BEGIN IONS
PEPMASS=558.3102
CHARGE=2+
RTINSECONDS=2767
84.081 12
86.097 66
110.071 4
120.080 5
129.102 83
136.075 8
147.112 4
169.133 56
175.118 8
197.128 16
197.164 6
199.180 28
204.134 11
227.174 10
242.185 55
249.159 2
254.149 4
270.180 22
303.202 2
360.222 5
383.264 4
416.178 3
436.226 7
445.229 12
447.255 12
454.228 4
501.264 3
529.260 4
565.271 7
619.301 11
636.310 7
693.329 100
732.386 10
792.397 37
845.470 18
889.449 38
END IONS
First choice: ILPVGAENFR, probability 99%
Modified residues: none; Molecular formula: C51H82N14O14; Mass error: -6.8 ppm; Share of listed intensity explained: 59%; Backbone bonds with an ion: 7 of 9; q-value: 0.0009; Neutral mass: 1114.606 Da; Cleavage: one end was not made by the enzyme
Peak annotations:
* 86.097 = immonium L/I
* 120.080 = immonium F
* 169.133 = internal PV-CO
* 175.118 = y1
* 197.128 = internal PV
* 199.180 = a2
* 227.174 = b2
* 254.149 = internal PVG
* 436.226 = y3
* 445.229 = y8++
* 454.228 = internal PVGAE
* 565.271 = y4
* 636.310 = y5
* 693.329 = y6
* 792.397 = y7
* 889.449 = y8

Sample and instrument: The sample analysed here came from Bos taurus. Sample conditions: strain: TBL20 (BL20 infected with Theileria annulata Hissar); material: extracellular vesicles from culture supernatant; treatment: Theileria annulata infection; time: 12 hours conditioning; medium: RPMI with 20% EV-depleted fetal calf serum; extract: ultracentrifugation EV pellet, tryptic digest. Proteins were proteolysed with trypsin. Data acquired on Q Exactive.